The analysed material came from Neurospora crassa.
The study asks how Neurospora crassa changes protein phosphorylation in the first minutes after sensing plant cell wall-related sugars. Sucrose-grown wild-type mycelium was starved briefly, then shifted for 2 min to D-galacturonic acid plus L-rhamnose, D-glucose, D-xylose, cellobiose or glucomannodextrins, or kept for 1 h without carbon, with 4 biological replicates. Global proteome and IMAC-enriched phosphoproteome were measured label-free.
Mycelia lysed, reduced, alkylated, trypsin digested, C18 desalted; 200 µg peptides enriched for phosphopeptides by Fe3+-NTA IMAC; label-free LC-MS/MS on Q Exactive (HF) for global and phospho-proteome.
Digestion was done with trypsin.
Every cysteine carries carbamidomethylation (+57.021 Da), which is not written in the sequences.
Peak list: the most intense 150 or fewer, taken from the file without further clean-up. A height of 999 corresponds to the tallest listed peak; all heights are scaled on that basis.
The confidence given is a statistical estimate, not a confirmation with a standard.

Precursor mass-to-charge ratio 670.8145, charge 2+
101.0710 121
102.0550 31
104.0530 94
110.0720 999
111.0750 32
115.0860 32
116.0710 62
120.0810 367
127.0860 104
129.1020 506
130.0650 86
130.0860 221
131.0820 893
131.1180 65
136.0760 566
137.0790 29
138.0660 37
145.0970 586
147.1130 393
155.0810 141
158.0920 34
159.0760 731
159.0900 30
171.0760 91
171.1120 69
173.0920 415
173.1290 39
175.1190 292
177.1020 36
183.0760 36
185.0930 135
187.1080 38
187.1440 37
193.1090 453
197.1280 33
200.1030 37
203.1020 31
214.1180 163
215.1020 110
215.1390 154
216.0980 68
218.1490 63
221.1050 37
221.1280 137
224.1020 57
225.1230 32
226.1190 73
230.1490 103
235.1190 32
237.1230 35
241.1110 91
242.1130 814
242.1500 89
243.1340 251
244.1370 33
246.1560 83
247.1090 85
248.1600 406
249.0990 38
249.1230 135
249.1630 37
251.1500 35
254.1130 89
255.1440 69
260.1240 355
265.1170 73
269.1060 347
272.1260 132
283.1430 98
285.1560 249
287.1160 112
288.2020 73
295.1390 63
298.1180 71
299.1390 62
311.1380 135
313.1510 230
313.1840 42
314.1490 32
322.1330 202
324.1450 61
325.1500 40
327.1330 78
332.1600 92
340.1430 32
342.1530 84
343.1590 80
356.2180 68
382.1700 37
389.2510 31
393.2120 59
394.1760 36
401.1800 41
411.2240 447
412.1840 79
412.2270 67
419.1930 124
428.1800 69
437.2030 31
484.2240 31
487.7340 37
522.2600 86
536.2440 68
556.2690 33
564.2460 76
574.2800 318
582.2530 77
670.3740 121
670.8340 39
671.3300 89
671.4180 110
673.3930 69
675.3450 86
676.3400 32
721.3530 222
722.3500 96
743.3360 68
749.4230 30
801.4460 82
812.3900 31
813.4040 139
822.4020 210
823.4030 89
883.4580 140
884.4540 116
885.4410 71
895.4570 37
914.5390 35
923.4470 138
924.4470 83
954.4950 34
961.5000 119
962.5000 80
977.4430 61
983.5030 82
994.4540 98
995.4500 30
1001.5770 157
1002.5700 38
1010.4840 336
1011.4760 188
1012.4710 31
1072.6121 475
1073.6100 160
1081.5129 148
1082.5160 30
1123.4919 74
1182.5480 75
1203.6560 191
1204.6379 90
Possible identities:
1. SATASTTFYYTK | highly likely, 90%
PTMs: none | Molecular formula: C61H89N13O21 | Monoisotopic mass: 1339.6296 Da | Error: -11.3 ppm | Matched intensity: 40% | Bond coverage: 10 of 11 | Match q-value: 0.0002 | From protein: Pescadillo homolog (nop7, Q7SFC2) | Protein positions: 56-67 | Order not fixed by the main ion series: S1-A2
Fragment assignments:
120.0810: immonium F
129.1020: y1-H2O
130.0860: y1-NH3
131.0820: a2
136.0760: immonium Y
137.0790: immonium Y iso1
147.1130: y1
159.0760: b2
230.1490: y2-H2O
242.1130: b3-H2O
248.1600: y2
249.1630: y2 iso1
260.1240: b3
313.1510: b4-H2O
393.2120: y3-H2O
394.1760: int TFY-H2O
411.2240: y3
412.1840: int TFY
412.2270: y3 iso1
428.1800: int YYT
437.2030: int STTF
556.2690: y4-H2O
574.2800: y4
721.3530: y5
722.3500: y5 iso1
822.4020: y6
823.4030: y6 iso1
923.4470: y7
924.4470: y7 iso1
1010.4840: y8
1081.5129: y9
1082.5160: y9 iso1
1182.5480: y10